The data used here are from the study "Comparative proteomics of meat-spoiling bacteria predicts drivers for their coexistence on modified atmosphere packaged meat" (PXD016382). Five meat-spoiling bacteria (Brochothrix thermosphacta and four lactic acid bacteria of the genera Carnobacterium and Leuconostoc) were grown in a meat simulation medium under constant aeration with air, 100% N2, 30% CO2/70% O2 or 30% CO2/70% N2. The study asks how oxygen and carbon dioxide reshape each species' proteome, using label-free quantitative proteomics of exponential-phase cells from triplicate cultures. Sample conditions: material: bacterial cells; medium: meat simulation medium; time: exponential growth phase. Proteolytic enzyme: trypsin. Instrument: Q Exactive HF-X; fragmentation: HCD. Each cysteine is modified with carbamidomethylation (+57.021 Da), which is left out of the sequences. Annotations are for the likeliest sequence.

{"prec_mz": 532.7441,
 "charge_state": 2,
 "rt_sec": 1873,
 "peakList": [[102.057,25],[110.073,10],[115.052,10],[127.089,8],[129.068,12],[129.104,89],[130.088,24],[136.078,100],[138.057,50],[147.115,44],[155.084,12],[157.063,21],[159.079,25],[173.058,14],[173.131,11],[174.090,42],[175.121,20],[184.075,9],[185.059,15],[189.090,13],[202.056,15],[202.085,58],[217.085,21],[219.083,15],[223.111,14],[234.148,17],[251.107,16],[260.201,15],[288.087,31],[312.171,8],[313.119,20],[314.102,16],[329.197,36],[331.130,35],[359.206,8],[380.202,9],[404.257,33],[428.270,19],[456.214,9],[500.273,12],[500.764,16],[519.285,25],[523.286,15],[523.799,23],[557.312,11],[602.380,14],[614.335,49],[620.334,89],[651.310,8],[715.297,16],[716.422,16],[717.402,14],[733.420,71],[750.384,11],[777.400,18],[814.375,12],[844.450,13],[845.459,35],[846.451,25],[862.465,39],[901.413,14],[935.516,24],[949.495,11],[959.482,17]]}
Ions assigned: 147.115 [y1 +K], 715.297 [y5], 814.375 [y6 +V], 901.413 [y7 +S], 251.107 [b2 +YS], 129.104 [y1-H2O], 130.088 [y1-NH3], 651.310 [y5-CH4SO], 223.111 [a2], 102.057 [imm E], 136.078 [imm Y]
ID: YSVYEM[Oxidation]EK, probability 98%
Monoisotopic mass: 1063.4532 Da
Backbone bonds with an ion: 4 of 7
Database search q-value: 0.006
Protein: DNA mismatch repair protein MutL (mutL, A0A2X0S420)
Position in protein: 606-613
Species: Brochothrix thermosphacta
Order not fixed by the main ion series: Y4-E7